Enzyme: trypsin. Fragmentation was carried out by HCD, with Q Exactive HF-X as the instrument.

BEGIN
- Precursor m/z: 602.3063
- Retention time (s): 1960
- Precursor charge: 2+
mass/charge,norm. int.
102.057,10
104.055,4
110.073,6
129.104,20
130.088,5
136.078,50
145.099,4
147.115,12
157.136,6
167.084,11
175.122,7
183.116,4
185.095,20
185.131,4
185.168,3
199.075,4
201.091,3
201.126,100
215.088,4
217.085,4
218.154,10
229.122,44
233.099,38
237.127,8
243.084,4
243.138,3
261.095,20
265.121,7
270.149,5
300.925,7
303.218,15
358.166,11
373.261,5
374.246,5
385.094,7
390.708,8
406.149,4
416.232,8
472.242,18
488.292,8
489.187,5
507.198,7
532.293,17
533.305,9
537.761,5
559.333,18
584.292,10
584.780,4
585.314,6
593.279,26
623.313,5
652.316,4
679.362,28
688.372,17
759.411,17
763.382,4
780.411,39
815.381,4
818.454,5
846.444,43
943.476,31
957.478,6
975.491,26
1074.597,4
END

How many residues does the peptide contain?
Its length is 12 residues.

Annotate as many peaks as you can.
a2 at 201.13, b2 at 229.12, y9 at 846.44, y10 at 975.49, y1-H2O at 129.10, y6 at 559.33, y7 at 688.37, y8 at 759.41, y1 at 147.12, b3 at 358.17, immonium E at 102.06, y2 at 218.15, y5 at 488.29, y10-H2O at 957.48, y4 at 374.25, y1-NH3 at 130.09

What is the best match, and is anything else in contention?
DLESAEANGVAK - 0.99

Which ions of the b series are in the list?
b2 and b3.

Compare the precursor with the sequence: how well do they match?
A theoretical m/z of 602.2962 puts the error at +16.7 ppm.

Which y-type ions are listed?
y1, y2, y4, y5, y6, y7, y8, y9 and y10.